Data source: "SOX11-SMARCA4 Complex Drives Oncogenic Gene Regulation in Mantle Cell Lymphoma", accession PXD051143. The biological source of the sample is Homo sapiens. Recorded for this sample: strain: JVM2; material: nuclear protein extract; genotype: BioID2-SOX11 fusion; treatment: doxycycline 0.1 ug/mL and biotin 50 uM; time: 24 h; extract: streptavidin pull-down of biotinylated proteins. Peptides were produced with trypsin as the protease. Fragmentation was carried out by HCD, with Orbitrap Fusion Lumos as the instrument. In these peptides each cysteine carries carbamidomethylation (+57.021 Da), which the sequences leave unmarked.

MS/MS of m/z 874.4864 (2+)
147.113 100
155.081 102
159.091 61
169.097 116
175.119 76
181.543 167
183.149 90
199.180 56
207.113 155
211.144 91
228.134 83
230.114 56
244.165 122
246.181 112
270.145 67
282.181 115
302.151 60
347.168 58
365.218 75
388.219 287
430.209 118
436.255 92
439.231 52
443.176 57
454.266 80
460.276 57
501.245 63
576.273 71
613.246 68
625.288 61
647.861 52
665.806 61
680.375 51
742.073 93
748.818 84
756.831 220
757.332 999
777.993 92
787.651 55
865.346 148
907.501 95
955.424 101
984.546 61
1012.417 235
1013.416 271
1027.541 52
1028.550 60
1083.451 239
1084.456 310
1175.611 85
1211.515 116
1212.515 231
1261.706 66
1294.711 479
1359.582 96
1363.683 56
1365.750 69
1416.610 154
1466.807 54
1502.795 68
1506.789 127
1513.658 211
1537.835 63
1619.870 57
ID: PLATAPNVQQIQVPGSK [confident, 99%]
Calculated monoisotopic mass: 1746.9628 Da
Precursor mass error: -2.6 ppm
Bond coverage: 7 of 16
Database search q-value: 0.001
Protein: Protein lin-54 homolog (LIN54, Q6MZP7)
Location: 341-357
Observed mass: 1746.958 Da
Fragment annotation: 147.113 = y1 | 183.149 = a2 | 211.144 = b2 | 270.145 = TAP internal | 282.181 = b3 | 365.218 = b4-18 | 388.219 = y4 | 436.255 = b5-18 | 439.231 = PNVQ internal | 454.266 = b5 | 647.861 = y12(2+) | 680.375 = PNVQQI internal | 984.546 = y9 | 1294.711 = y12 | 1365.750 = y13 | 1466.807 = y14 | 1537.835 = y15